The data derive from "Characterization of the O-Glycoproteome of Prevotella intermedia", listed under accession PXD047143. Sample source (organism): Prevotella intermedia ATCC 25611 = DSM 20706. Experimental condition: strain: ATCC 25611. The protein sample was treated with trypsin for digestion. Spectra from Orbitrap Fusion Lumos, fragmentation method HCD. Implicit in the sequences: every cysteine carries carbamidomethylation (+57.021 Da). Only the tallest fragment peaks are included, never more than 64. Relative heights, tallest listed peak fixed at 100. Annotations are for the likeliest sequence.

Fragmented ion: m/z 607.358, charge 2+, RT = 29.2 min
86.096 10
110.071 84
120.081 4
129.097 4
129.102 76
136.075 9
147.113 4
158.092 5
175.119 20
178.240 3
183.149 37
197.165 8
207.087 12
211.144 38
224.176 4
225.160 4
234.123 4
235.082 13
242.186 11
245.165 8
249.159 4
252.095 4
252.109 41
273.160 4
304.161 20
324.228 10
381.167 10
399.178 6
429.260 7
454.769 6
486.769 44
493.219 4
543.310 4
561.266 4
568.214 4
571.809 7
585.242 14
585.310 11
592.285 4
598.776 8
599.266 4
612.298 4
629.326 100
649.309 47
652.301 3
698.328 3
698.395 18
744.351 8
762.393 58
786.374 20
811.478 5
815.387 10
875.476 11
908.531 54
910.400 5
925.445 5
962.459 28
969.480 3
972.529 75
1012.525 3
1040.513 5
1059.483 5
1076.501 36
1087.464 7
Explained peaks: 972.53 = y9 | 762.39 = y7 | 908.53 = y9-64 | 649.31 = y6 | 486.77 = y9^2+ | 175.12 = y1 | 698.40 = y7-64 | 875.48 = y8 | 242.19 = b2 | 585.31 = y6-64 | 324.23 = IPI internal | 86.10 = Imm-L/I | 454.77 = y9-64^2+ | 811.48 = y8-64 | 158.09 = y1-17 | 225.16 = b2-17 | 224.18 = b2-18 | 493.22 = y4 | 592.29 = y5 | 543.31 = y10^2+
ID: KIPIIGVNM(+15.99)GR
Match confidence: secure
Calculated mass: 1212.7013 Da | Species: Prevotella intermedia | Order not shown by the fragments: N8-G10